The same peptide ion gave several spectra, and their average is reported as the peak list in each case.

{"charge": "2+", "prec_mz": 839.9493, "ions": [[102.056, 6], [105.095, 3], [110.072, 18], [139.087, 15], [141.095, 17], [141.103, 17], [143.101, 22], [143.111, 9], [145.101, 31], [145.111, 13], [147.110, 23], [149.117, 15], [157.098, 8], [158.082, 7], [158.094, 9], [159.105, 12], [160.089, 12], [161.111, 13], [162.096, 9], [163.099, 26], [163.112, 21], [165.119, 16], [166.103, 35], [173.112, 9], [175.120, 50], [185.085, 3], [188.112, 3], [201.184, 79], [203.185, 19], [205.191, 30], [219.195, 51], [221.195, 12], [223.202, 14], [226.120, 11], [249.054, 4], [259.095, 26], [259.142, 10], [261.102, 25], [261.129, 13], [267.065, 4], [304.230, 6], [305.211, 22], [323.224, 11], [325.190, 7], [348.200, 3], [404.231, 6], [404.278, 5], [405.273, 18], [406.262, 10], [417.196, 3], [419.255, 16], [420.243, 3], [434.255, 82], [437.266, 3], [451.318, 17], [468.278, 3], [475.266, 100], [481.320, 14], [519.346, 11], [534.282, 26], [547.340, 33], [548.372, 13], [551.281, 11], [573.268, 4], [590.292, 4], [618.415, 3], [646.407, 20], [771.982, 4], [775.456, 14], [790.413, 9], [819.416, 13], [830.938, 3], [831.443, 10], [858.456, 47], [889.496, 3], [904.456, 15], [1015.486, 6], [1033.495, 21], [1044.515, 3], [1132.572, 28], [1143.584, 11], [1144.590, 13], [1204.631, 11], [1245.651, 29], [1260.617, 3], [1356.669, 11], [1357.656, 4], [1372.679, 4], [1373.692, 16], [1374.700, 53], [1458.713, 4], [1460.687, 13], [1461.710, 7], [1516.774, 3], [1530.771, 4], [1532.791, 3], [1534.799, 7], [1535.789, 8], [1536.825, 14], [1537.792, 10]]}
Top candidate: [iTRAQ8plex]-ELVENSLDAGATR
Confidence: firm
Other candidates: none
Modified residues: an iTRAQ 8-plex tag on the N-terminus; Monoisotopic mass: 1677.8840 Da; Share of listed intensity explained: 33%; Backbone bonds with an ion: 9 of 12; Protein match: DNA mismatch repair protein MutL (mutL, P23367); Order not fixed by the main ion series: S6-L7, G10-T12
Ions assigned: y5 475.266, b1 434.255, y1 175.120, b2 547.340, y12 1245.651, y11 1132.572, tag ion 305.211, y10 1033.495, b3 646.407, y9 904.456, b4 775.456, a2 519.346, b8 1204.631, prec-NH3++ 831.443, y2-NH3 259.142, a1 406.262, y1-NH3 158.094, y8 790.413, y10-H2O 1015.486, immonium E 102.056, y4 404.231, y6-NH3 573.268, y6 590.292, a3 618.415, prec-H2O++ 830.938, b5 889.496

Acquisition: Organism(s): Escherichia coli. Tandem mass spectra were obtained by HCD.